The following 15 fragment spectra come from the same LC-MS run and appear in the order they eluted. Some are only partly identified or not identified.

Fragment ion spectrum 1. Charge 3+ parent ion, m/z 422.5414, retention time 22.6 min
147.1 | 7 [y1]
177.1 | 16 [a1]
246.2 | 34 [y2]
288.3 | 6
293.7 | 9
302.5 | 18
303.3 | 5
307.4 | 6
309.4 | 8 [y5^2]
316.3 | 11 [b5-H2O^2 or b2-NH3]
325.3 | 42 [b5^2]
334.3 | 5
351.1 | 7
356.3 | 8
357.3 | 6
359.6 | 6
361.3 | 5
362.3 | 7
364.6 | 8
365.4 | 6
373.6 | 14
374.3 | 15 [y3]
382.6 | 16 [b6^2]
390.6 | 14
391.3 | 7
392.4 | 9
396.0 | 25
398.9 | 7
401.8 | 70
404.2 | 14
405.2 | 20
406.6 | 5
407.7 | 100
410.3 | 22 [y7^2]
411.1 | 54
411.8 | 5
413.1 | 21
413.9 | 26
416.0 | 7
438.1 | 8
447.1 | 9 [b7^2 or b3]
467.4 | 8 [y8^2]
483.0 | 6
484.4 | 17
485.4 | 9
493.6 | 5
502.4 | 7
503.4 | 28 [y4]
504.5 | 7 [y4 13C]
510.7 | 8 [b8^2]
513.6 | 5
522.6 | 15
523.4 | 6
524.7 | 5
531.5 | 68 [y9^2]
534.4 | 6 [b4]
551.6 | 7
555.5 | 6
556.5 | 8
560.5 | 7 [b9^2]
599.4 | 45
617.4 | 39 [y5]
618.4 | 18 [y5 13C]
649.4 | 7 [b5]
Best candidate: [Carbamidomethyl]-FKNSDNEQVK
Match probability: 0.85
Other candidates: other, 0.15
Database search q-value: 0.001 | Organism: Staphylococcus aureus | Order taken from the database: none

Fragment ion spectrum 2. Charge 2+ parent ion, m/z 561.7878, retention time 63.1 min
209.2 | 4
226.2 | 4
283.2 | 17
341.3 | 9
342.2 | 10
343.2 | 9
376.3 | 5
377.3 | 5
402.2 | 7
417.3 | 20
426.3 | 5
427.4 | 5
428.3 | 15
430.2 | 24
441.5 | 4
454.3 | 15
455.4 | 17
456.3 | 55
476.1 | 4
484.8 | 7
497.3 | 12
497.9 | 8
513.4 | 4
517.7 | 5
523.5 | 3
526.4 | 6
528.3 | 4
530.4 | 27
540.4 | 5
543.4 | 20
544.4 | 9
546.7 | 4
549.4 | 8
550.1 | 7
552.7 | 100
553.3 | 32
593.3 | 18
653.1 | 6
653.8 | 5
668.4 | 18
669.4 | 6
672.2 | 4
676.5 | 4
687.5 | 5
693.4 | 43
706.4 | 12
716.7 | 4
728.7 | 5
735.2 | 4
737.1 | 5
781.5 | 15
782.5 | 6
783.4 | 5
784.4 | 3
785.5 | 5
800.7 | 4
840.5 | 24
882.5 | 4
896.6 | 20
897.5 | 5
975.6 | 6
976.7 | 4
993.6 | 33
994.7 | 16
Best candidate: unknown

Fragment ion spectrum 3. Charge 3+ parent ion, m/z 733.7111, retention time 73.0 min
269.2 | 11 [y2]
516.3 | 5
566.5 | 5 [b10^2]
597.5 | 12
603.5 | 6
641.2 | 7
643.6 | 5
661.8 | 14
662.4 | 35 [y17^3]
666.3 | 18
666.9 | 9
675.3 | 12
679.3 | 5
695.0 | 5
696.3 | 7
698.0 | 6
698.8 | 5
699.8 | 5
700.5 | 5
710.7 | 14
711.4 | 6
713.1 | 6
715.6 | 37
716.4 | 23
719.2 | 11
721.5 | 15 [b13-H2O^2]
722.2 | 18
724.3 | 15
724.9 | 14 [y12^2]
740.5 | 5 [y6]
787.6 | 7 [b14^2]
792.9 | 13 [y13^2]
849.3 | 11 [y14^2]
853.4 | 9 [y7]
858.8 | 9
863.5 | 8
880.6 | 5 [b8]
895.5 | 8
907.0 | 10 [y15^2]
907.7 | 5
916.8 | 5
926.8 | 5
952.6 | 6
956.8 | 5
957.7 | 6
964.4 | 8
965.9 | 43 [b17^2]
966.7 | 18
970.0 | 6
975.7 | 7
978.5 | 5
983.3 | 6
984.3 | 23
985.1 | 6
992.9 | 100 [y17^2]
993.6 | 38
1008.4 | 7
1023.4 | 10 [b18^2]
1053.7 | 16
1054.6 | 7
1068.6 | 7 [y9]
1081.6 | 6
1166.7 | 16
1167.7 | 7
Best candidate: TLGDDIK[Label:13C(6)15N(2)]EK[Label:13C(6)15N(2)]DSQLNEIDNK[Label:13C(6)15N(2)]
Match probability: 0.99
Other candidates: none found
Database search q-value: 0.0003 | Organism: Staphylococcus aureus | Order taken from the database: T1-L2, G3-D4, K9-D10, S11-Q12, E15-D17

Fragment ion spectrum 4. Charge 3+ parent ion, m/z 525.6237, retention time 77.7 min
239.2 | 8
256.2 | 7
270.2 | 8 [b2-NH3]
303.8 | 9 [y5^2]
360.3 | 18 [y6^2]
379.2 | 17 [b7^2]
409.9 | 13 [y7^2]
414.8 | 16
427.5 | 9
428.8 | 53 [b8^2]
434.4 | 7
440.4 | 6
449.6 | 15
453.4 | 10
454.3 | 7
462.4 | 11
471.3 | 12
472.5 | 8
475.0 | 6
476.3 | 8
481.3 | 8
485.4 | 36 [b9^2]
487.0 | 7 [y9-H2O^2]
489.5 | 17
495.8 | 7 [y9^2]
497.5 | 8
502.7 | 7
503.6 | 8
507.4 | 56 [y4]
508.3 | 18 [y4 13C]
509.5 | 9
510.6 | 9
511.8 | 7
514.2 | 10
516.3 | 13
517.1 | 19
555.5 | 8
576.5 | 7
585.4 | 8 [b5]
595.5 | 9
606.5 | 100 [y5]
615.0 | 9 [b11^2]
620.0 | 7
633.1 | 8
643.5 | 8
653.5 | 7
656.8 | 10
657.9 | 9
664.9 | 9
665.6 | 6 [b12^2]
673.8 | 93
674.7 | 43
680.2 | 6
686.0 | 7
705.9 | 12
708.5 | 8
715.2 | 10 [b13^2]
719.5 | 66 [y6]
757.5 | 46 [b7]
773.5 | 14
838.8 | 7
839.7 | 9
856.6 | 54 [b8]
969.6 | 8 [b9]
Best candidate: [Carbamidomethyl]-KTANIGDVIVC[Carbamidomethyl]TVK
Match probability: 0.65
Other candidates: KTANIGD[Carbamidomethyl]VIVC[Carbamidomethyl]TVK, 0.05; other, 0.30
Positional isomers that this scan does not fully resolve.

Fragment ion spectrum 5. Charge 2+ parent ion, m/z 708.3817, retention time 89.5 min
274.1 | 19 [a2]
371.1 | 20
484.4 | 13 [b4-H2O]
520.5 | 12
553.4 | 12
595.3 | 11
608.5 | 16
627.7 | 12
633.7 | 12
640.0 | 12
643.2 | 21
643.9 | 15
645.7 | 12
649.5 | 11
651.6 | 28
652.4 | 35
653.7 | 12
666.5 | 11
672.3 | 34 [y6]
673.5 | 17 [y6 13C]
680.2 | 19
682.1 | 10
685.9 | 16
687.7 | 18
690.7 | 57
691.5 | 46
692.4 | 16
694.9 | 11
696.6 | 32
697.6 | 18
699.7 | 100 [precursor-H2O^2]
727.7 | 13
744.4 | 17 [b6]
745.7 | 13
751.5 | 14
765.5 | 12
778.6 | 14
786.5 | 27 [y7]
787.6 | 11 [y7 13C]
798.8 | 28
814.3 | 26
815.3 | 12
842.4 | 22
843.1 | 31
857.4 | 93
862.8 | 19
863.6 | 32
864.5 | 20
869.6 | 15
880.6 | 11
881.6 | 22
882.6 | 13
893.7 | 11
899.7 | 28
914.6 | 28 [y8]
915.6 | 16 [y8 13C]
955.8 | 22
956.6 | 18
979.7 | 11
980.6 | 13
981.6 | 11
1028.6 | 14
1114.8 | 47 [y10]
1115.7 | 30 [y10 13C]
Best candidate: [Carbamidomethyl]-MLSIQNPSLVEK
Match probability: 0.35
Other candidates: other, 0.65

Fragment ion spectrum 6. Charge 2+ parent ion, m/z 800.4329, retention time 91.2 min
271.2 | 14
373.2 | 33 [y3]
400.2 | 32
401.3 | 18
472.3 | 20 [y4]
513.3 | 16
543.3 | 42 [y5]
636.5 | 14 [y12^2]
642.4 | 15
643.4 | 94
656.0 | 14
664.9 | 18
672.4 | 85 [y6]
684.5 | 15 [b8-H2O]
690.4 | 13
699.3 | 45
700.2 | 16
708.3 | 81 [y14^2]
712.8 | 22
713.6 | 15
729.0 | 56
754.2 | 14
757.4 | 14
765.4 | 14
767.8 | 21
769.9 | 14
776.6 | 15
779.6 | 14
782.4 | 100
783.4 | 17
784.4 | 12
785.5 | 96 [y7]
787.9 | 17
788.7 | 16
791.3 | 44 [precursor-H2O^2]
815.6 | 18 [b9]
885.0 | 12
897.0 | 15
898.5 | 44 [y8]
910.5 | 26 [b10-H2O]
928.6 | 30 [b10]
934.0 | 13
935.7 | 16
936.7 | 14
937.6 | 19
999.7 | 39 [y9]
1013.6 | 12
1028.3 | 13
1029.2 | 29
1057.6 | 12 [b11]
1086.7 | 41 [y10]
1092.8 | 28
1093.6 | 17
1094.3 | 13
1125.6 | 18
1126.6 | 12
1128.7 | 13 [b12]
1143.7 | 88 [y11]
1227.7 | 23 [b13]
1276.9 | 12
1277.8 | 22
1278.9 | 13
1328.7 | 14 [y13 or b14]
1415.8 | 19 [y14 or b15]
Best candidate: AISGQGSTLIEAVTSR[Label:13C(6)15N(4)]
Match probability: 0.99
Other candidates: none found
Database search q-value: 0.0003 | Organism: Staphylococcus aureus | Order taken from the database: A1-I2, S3-G4, T14-R16

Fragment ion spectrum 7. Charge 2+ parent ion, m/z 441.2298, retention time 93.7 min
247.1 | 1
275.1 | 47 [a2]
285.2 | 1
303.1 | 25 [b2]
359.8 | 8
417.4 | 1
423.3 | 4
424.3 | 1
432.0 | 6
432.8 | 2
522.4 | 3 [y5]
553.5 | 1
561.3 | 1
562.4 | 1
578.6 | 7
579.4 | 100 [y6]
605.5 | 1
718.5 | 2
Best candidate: [Delta:H(2)C(2)]-YLGGFNGK
Match probability: 0.30
Other candidates: other, 0.70

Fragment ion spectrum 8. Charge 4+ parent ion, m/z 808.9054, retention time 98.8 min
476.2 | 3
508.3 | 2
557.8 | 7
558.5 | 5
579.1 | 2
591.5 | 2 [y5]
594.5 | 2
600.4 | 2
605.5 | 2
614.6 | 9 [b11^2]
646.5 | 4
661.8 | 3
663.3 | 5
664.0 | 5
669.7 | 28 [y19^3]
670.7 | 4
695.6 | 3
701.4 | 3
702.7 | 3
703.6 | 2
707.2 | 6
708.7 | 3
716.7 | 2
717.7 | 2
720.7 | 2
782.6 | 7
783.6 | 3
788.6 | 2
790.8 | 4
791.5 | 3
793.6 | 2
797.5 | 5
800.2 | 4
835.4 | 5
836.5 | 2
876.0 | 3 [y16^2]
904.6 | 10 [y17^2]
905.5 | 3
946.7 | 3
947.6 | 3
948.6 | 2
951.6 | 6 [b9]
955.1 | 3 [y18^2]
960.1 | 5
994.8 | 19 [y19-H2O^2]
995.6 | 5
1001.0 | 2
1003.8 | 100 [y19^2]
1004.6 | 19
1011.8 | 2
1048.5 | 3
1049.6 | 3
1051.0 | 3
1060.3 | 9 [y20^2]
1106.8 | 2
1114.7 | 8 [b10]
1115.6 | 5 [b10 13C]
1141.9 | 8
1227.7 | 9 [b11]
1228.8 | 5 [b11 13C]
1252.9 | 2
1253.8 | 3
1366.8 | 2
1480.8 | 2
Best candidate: IVSHSVQEAYLPTGEGC[Carbamidomethyl]LSVDDNVAGLVHR[Label:13C(6)15N(4)]
Match probability: 0.90
Other candidates: none found
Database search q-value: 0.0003 | Order taken from the database: I1-A9, E15-A25, G26-R30

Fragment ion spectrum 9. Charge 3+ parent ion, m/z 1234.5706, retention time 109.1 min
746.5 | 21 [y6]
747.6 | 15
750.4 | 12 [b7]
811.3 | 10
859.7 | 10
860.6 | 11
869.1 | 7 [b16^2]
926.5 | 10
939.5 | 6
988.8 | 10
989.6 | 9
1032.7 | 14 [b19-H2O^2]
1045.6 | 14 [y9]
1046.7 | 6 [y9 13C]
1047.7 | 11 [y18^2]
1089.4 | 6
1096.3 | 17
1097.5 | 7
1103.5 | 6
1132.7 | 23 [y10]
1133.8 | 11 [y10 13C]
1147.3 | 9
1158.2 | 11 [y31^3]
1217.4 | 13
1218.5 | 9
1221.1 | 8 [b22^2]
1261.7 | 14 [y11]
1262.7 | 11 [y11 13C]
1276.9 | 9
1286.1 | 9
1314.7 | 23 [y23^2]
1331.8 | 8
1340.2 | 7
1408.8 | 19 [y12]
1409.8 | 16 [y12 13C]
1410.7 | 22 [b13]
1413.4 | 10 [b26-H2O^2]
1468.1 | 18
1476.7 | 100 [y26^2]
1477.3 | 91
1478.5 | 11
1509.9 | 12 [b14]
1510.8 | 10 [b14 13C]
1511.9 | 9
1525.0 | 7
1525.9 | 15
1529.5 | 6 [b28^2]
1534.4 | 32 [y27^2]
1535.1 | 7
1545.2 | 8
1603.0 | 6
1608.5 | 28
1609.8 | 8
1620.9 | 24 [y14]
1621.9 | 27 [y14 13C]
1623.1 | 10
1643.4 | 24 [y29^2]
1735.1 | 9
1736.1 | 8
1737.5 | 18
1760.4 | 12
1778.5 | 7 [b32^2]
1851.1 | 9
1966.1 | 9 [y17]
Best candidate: TEGEAFDPNIHQAVVQDDN[Deamidated]PDFESGEITQELQK
Match probability: 0.25
Other candidates: TEGEAFDPNIHQ[Deamidated]AVVQDDNPDFESGEITQELQK, 0.25; TEGEAFDPN[Deamidated]IHQAVVQDDNPDFESGEITQELQK, 0.05; TEGEAFDPNIHQAVVQ[Deamidated]DDNPDFESGEITQELQK, 0.05; other, 0.40
Positional isomers that this scan does not fully resolve.

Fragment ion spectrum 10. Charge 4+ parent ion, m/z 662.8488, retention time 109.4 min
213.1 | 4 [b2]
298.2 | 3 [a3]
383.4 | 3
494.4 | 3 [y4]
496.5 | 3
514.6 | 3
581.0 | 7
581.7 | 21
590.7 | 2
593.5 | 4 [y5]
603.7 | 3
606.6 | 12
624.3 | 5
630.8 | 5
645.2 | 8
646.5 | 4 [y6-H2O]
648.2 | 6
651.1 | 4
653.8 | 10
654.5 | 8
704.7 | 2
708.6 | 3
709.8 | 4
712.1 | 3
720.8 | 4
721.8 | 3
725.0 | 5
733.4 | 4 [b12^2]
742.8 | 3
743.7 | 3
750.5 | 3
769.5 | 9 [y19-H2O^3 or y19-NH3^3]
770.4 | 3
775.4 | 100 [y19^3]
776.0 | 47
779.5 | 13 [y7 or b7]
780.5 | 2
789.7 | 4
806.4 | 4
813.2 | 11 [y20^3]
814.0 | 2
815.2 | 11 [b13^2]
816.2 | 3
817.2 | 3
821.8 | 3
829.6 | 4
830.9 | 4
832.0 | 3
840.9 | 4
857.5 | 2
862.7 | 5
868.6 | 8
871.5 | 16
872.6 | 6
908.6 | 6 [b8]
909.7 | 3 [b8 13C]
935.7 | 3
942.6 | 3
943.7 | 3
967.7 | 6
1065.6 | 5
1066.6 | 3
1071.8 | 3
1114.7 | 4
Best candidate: [Delta:H(2)C(2)]-EGLPLRSEYHEQYLKDAVLSFK
Match probability: 0.70
Other candidates: other, 0.30

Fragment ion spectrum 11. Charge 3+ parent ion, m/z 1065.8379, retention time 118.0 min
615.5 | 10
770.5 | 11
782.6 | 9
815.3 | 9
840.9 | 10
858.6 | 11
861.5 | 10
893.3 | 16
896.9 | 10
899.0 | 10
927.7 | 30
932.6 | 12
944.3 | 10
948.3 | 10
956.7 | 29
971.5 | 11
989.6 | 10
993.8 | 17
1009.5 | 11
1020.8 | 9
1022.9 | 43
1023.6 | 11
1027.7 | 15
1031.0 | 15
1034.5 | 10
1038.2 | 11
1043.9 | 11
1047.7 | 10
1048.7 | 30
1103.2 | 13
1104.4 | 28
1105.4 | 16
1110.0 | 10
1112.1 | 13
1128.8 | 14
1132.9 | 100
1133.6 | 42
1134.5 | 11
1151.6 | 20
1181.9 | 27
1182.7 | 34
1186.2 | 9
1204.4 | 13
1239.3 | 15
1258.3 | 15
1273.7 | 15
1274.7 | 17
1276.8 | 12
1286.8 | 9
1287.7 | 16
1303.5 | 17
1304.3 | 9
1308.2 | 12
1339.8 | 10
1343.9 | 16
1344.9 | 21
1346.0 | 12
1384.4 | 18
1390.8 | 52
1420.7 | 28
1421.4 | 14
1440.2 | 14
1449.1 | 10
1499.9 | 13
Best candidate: unidentified

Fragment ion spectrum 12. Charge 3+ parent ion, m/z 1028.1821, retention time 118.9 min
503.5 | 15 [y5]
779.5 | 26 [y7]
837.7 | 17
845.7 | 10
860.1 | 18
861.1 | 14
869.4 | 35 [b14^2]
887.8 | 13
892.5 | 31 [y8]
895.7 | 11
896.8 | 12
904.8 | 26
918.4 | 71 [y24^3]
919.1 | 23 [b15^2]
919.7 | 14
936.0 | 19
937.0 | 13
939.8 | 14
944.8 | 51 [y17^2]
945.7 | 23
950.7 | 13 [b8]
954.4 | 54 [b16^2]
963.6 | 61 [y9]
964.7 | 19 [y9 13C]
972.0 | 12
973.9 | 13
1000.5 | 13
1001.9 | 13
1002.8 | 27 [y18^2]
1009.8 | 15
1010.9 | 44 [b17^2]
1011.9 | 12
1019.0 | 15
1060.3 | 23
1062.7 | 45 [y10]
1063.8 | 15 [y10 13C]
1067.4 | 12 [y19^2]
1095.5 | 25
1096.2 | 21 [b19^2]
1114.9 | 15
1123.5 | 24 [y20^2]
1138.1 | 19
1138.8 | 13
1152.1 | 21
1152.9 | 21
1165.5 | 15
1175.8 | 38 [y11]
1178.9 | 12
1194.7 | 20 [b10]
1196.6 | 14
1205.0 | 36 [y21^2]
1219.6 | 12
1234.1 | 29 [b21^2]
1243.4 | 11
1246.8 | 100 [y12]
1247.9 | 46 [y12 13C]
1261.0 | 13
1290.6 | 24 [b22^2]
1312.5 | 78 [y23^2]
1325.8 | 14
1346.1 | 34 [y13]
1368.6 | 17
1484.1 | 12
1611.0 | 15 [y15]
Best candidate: TNDKSQYLEDYN[Deamidated]QHVAIVALYLANGNK
Match probability: 0.65
Other candidates: TNDKSQYLEDYNQ[Deamidated]HVAIVALYLANGNK, 0.15; other, 0.20
Positional isomers that this scan does not fully resolve.

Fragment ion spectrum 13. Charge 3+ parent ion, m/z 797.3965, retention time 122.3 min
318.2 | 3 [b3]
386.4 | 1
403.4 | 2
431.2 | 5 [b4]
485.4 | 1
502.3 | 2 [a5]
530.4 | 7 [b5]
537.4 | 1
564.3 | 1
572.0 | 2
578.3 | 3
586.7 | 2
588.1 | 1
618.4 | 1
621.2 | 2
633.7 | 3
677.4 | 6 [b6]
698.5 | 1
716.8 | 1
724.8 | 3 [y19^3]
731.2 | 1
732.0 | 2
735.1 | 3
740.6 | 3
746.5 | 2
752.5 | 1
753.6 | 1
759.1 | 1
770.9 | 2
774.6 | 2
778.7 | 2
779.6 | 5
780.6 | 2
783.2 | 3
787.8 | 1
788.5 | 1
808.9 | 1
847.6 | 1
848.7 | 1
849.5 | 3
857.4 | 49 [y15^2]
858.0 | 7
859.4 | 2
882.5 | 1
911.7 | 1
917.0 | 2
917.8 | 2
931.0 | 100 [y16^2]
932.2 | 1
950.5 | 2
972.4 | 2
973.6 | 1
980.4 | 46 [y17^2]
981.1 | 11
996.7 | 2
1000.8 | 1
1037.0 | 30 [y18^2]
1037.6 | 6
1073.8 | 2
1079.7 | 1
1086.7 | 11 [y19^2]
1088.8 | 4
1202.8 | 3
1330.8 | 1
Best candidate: FAVLVFPGSNC[Carbamidomethyl]DR[Label:13C(6)15N(4)]DMFNAAIK[Label:13C(6)15N(2)]
Match probability: 0.90
Other candidates: none found
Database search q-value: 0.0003 | Organism: Staphylococcus aureus | Order taken from the database: F1-A2, P7-K21

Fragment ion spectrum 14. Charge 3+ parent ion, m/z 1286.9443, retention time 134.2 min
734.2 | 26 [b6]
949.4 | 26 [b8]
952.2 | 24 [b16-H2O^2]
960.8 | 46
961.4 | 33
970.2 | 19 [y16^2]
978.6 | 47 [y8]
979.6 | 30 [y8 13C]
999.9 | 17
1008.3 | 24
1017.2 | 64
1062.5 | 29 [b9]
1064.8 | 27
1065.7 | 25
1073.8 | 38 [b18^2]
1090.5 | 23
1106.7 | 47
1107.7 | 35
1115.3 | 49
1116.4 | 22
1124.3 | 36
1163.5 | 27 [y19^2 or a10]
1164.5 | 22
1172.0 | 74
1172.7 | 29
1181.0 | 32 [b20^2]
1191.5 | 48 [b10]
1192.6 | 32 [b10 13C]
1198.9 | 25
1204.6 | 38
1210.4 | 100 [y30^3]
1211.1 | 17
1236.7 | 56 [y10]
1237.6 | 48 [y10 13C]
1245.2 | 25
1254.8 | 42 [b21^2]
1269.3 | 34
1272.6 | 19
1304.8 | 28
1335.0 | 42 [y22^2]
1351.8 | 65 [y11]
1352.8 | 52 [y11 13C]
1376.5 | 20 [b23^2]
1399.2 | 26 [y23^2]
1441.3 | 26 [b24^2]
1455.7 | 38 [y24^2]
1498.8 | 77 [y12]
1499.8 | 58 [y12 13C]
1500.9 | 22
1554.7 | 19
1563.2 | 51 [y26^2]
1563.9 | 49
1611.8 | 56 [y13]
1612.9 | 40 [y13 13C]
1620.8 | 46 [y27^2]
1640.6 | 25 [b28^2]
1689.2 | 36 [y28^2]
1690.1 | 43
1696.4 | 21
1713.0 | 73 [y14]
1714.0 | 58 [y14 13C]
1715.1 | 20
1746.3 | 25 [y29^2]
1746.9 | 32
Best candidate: TEHNHDSQLEINN[Deamidated]EEELLTLFDEEGNEVLYRK
Match probability: 0.65
Other candidates: TEHNHDSQLEIN[Deamidated]NEEELLTLFDEEGNEVLYRK, 0.25; other, 0.10
Positional isomers that this scan does not fully resolve.
Organism: Staphylococcus aureus

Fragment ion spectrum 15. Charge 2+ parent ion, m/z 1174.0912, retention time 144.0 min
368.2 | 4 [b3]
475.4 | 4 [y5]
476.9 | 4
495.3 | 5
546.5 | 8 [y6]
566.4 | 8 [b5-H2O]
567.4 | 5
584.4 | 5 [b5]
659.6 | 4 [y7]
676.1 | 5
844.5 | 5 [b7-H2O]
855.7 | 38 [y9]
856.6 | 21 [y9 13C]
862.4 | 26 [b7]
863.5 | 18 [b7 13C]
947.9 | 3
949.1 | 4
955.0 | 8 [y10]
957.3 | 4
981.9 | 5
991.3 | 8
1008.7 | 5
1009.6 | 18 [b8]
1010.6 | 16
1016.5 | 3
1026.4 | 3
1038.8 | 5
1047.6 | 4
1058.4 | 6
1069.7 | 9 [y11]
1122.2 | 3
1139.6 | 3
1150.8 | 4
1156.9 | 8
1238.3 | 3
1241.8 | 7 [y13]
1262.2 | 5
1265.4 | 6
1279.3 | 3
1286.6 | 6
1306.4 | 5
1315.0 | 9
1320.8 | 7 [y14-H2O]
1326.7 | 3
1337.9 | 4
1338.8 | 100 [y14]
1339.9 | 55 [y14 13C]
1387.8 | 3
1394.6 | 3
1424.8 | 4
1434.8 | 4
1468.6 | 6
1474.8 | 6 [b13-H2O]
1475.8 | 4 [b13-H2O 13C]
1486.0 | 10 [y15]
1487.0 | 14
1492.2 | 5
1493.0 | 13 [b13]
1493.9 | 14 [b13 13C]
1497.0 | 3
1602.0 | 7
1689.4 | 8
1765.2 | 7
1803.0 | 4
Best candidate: [Delta:H(2)C(2)]-DLLSEYDFPGDDVPVIAGSALK
Match probability: 0.85
Other candidates: other, 0.15
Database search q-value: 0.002 | Organism: Staphylococcus aureus | Order taken from the database: D1-L3, S4-E5, Y6-D7, G10-D11, P14-V15, G18-K22

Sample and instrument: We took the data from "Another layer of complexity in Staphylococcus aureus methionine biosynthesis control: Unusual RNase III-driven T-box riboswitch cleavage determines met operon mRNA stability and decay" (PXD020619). The sample analysed here came from Staphylococcus aureus subsp. aureus str. Newman. Glass-bead lysis, TCEP reduction, iodoacetamide alkylation, tryptic in-solution digest, C18 ZipTip desalting; nanoLC (20 cm C18, 180 min acetonitrile gradient) on Orbitrap Elite/Velos Pro, full scan at 60,000 resolution, top-20 CID MS/MS in ion trap. Cleavage enzyme: trypsin. Fragmentation type: CID. Low-resolution MS/MS; allow 0.5 m/z on fragment masses.